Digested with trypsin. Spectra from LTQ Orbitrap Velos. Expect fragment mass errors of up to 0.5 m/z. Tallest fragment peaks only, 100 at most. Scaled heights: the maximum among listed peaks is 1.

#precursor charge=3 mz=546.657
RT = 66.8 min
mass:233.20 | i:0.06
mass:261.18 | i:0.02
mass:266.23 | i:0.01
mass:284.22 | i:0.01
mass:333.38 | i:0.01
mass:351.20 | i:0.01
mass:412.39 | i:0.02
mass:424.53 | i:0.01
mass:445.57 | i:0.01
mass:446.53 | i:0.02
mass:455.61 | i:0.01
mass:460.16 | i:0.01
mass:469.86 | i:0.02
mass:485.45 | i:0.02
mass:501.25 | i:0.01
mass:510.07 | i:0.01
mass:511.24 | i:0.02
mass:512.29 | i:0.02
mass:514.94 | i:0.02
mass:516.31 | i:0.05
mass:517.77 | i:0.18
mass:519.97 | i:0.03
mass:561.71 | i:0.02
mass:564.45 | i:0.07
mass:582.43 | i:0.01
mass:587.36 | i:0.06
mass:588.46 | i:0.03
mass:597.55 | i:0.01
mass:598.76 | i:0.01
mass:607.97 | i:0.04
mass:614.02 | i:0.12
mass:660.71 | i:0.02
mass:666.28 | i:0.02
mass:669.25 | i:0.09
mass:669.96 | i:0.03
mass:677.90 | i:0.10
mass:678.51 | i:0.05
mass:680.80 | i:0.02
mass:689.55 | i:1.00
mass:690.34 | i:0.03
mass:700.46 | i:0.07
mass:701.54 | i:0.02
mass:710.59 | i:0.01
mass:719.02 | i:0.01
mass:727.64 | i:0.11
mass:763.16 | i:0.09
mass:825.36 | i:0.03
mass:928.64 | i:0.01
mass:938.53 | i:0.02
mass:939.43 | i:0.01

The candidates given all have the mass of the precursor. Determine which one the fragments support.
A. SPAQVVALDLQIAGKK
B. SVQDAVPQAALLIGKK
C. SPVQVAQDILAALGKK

Choice C (SPVQVAQDILAALGKK).

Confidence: confident
Fragment annotation:
y12++ 614.02
y14++ 727.64
y13++ 677.90
y13-H2O++ or y13-NH3++ 669.25
y7+ 700.46
y11++ 564.45
y6+ 587.36
y5+ 516.31
y10-H2O++ 519.97
b8+ 825.36
b9+ 938.53
b5+ 511.24
y7+ M+1 701.54
b9+ M+1 939.43